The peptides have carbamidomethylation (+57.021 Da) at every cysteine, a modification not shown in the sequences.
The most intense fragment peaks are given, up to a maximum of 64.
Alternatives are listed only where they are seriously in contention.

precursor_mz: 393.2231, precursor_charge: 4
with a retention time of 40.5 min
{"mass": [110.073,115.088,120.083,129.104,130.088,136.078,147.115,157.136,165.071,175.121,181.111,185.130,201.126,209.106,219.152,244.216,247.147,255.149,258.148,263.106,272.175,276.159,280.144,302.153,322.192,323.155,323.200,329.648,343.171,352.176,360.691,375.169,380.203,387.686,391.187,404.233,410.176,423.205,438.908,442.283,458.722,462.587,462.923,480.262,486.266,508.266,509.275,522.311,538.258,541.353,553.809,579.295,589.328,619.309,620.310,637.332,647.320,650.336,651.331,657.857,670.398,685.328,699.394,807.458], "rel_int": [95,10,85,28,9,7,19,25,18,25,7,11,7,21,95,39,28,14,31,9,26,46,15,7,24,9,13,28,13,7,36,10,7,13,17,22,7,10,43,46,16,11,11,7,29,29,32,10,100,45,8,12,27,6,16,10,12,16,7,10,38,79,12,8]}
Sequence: LAAHADLAHEVGIPR
Assignment confidence: 99%
Formula: C69H112N22O20
Monoisotopic mass: 1568.8423 Da
Bonds covered: 12 of 14
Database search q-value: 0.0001
Protein: Ribonuclease J (rnj, A0AAW9K6W0)
Protein's organism: Carnobacterium maltaromaticum
Assigned peaks: 110.07 imm. H, 442.28 y4+, 541.35 y5+, 438.91 y12+++, 670.40 y6+, 486.27 y14+++, 589.33 y11++, 272.18 y2+, 175.12 y1+, 157.14 a2+, 322.19 internal LAH, 404.23 y7++, 280.14 internal AAH, 255.15 y2-NH3+, 579.30 b6+, 462.92 y13+++ 13C, 462.59 y13+++, 185.13 b2+, 657.86 y12++, 423.21 internal HEVG, 807.46 y7+, 553.81 y10++

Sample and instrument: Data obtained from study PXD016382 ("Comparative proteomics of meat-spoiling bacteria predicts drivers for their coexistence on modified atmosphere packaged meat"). The sample: material: bacterial cells; medium: meat simulation medium; time: exponential growth phase. The protease used was trypsin. Data were collected with HCD fragmentation on Q Exactive HF-X.